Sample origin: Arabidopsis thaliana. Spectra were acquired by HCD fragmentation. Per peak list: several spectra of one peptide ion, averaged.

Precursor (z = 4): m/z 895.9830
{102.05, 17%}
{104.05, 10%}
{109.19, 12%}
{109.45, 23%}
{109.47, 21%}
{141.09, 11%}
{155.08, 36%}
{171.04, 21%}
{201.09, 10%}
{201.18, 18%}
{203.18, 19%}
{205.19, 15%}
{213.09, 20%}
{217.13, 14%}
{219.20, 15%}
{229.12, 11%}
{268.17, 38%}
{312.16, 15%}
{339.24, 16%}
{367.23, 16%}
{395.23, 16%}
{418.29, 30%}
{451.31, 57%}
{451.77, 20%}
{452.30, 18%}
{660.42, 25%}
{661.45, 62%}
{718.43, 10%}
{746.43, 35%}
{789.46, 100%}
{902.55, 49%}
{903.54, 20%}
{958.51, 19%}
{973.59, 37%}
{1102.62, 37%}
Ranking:
- [iTRAQ8plex]-LEIELAEVEMPGLVSC[Carbamidomethyl]VTEFGPSQPLK[iTRAQ8plex] 90%
Modified residues: an iTRAQ 8-plex tag on the N-terminus, carbamidomethylation on C16 and an iTRAQ 8-plex tag on K27
Formula: C146[13C]14H262N36[15N]2O49S2
Calculated mass: 3579.9030 Da
Source protein: Adenosylhomocysteinase 2 (SAHH2, Q9LK36)
Organism: Arabidopsis thaliana
Stretches of unproven order: E2-I3, V8-Q24, P25-L26
What each peak is:
y1 +K[iTRAQ8plex] 451.31
y3 +PL 661.45
b1 +[iTRAQ8plex]-L 418.29
b3 +EI 660.42
b4 +E 789.46
b5 +L 902.55
b6 +A 973.59
b7 +E 1102.62
int PG 155.08
int AE 201.09
int EV 229.12
int PGL 268.17
int PGLV 367.23
imm E 102.05
imm M 104.05
b5 13C 903.54